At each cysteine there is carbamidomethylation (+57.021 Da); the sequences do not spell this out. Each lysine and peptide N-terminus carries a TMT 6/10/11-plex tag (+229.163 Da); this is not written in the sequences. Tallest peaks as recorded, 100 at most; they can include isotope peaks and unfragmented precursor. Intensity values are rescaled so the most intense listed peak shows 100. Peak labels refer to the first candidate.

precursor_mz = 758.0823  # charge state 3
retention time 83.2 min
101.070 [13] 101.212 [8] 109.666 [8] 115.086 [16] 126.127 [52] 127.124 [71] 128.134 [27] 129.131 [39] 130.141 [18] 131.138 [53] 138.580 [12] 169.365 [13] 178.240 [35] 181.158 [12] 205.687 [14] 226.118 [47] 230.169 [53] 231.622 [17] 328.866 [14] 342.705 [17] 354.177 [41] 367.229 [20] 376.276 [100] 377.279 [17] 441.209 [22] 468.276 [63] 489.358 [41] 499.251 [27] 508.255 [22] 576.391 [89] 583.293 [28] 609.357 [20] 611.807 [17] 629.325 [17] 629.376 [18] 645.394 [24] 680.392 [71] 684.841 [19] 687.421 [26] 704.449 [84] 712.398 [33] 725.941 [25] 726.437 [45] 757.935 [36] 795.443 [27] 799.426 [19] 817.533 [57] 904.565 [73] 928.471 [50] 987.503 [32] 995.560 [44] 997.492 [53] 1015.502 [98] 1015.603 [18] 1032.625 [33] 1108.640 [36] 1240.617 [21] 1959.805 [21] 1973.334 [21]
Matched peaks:
  101.070 imm Q
  126.127 reporter ion
  127.124 reporter ion
  128.134 reporter ion
  129.131 reporter ion
  130.141 reporter ion
  131.138 reporter ion
  226.118 internal-PQ
  230.169 intact tag
  354.177 internal-PQQ
  367.229 b1
  376.276 y1
  377.279 y1+i
  441.209 internal-SPQQ
  468.276 b2
  489.358 y2
  499.251 b7-H2O(2+)
  508.255 b7(2+)
  576.391 y3
  611.807 b9-H2O(2+)
  629.376 y9(2+)
  684.841 b10(2+)
  687.421 y4-NH3
  704.449 y4
  712.398 b4
  799.426 b5
  817.533 y5
  904.565 y6
  928.471 b6
  987.503 a7
  997.492 b7-H2O
  1015.502 b7
  1015.603 y7-NH3
  1032.625 y7
  1240.617 b9
Candidate peptides: {"HTPFSESPQQSLQSLK": "almost certain"}
Mods: only the fixed ones
Formula: C95[13C]8H164N24[15N]2O31
Calculated monoisotopic mass: 2271.2265 Da
Intensity explained: 72%
Backbone bonds with an ion: 13 of 15
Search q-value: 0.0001
Source protein: Utrophin (UTRN, A0ABI7X2K6)
Position in protein: 826-841
Precursor neutral mass: 2271.225 Da
Order not fixed by the main ion series: P3-F4, P8-Q9

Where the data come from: Material from Felis catus was analysed. Experimental condition: material: kidney medulla. Protease used: trypsin. Mass spectrometer used: Orbitrap Fusion Lumos.